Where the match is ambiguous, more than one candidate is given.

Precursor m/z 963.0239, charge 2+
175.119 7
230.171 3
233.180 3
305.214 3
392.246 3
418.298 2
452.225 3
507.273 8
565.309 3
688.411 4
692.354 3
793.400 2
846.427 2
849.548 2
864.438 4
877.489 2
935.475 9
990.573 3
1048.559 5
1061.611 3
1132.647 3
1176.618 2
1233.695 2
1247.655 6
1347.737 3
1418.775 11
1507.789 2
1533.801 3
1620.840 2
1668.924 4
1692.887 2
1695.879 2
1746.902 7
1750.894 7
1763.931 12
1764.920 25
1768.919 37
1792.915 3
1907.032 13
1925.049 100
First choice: [TMTpro]-SDANTAALQAIIYNR [99%]
Modified residues: a TMTpro tag on the N-terminus
Molecular formula: C77[13C]7H138N22[15N]2O27
Calculated monoisotopic mass: 1924.0339 Da
Explained intensity: 59%
Backbone bonds with an ion: 13 of 14
Neutral mass: 1924.033 Da
Order taken from the database: Y13-N14
Fragment matches:
175.119 7 y1
230.171 3 ?
233.180 3 ?
305.214 3 whole tag
392.246 3 b1
418.298 2 ?
452.225 3 y3
507.273 8 b2
565.309 3 y4
688.411 4 ?
692.354 3 b4
793.400 2 b5
846.427 2 b6-H2O
849.548 2 ?
864.438 4 b6
877.489 2 y7
935.475 9 b7
990.573 3 y8
1048.559 5 b8
1061.611 3 y9
1132.647 3 y10
1176.618 2 b9
1233.695 2 y11
1247.655 6 b10
1347.737 3 y12
1418.775 11 y13
1507.789 2 ?
1533.801 3 y14
1620.840 2 ?
1668.924 4 ?
1692.887 2 ?
1695.879 2 ?
1746.902 7 ?
1750.894 7 ?
1763.931 12 ?
1764.920 25 ?
1768.919 37 ?
1792.915 3 ?
1907.032 13 ?
1925.049 100 prec

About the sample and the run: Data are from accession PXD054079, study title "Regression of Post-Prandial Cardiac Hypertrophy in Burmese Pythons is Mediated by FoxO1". This sample is of Python bivittatus origin. Digestion of the proteins employed trypsin. Measurements were performed with Q Exactive HF-X as the instrument. These are deconvoluted peaks, so an ion of higher charge, the precursor included, can appear at its 1+ m/z.